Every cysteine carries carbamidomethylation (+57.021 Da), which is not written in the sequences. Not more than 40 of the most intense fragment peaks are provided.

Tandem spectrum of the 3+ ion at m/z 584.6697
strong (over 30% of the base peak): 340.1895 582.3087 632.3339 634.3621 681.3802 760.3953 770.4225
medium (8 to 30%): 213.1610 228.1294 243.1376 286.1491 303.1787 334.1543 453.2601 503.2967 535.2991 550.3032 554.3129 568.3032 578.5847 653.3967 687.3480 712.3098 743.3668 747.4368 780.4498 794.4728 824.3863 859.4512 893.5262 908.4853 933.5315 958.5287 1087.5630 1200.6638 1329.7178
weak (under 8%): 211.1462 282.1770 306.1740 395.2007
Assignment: IVPLELEVVQETVQR (confident)
Calculated monoisotopic mass: 1750.9829 Da
Error: +2.5 ppm
Cleavages seen: 10 of 14
Stretches of unproven order: I1-V2, P3-L4, T12-V13, Q14-R15
Peak identities: 303.1787 is y2+, 503.2967 is y4+, 632.3339 is y5+, 760.3953 is y6+, 859.4512 is y7+, 958.5287 is y8+, 1087.5630 is y9+, 1200.6638 is y10+, 1329.7178 is y11+, 770.4225 is y13++, 213.1610 is b2+, 794.4728 is b7+, 893.5262 is b8+, 286.1491 is y2-NH3+, 743.3668 is y6-NH3+, 211.1462 is int. PL, 340.1895 is int. PLE, 681.3802 is int. PLELEV

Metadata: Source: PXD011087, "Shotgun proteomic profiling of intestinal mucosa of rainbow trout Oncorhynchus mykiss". Source organism: Oncorhynchus mykiss. The sample: material: posterior intestinal mucosa; treatment: mock exposure (sterile tryptic soya broth); time: 3 days post exposure; extract: FASP tryptic digest. Proteins were subjected to digestion with trypsin. Instrument of acquisition: TripleTOF 5600.